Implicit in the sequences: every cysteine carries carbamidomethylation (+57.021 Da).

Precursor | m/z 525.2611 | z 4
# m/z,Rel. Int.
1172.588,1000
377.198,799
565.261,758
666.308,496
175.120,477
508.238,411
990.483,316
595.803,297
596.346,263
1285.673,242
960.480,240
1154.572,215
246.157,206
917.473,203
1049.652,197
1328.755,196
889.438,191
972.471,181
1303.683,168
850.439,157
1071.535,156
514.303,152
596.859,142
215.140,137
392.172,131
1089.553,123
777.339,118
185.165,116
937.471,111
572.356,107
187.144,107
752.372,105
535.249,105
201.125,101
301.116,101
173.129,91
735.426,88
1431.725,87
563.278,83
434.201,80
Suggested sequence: KFQYGQHTVTLETGMMAR
P(correct): 99%
Calculated mass: 2097.0136 Da
Error: +0.8 ppm
Bonds covered: 12 of 17
Species: Enterobacter cloacae
Stretches of unproven order: K1-Q6
Fragment annotation:
* 173.13 = internal TV-28
* 175.12 = y1
* 187.14 = internal TL-28
* 201.13 = internal TV
* 215.14 = internal TL
* 246.16 = y2
* 377.20 = y3
* 508.24 = y4
* 565.26 = y5
* 595.80 = b10^2
* 666.31 = y6
* 752.37 = b6
* 777.34 = y7-18
* 889.44 = b7
* 972.47 = b8-18
* 990.48 = b8
* 1071.54 = b9-18
* 1089.55 = b9
* 1172.59 = b10-18
* 1285.67 = b11-18
* 1303.68 = b11

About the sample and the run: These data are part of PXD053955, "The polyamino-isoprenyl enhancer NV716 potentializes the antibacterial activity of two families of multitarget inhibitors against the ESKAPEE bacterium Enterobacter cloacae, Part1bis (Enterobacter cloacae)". Sample from Enterobacter cloacae. Sample details: strain: ATCC 23355; material: cell lysate; extract: streptavidin enrichment of click-labelled proteins. The digesting enzyme was trypsin. The mass spectrometer used for acquisition was Q Exactive Plus. The peak lists were processed by MaxQuant, which moves fragments of known charge to their 1+ m/z.